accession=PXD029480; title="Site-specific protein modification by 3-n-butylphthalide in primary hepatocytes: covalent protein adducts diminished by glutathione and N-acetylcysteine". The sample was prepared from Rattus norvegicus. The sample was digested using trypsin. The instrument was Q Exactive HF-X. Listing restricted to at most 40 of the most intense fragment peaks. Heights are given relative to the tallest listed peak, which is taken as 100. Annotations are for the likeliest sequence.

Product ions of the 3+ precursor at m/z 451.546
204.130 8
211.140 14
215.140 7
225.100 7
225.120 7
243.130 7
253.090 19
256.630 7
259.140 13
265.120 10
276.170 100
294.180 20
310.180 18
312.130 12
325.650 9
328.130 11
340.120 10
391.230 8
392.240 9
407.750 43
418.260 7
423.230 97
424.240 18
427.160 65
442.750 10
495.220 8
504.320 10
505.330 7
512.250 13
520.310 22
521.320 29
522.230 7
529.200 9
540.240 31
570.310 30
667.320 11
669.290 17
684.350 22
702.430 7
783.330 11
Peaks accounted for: 276.170 (y2); 423.230 (y3); 427.160 (b4); 540.240 (b5); 570.310 (y4); 684.350 (y5); 669.290 (b6); 259.140 (y2-NH3); 512.250 (y8-H2O^2); 312.130 (b3); 667.320 (y5-NH3); 783.330 (b7); 495.220 (int(HDLE)); 225.100 (int(SH)); 522.230 (b5-H2O)
First choice: SSHDLENFFTR (confidence 0.99)
Monoisotopic mass: 1351.6157 Da
Matched intensity: 58%
Bond coverage: 7 of 10
Observed mass: 1351.616 Da
Specificity: one end was not made by the enzyme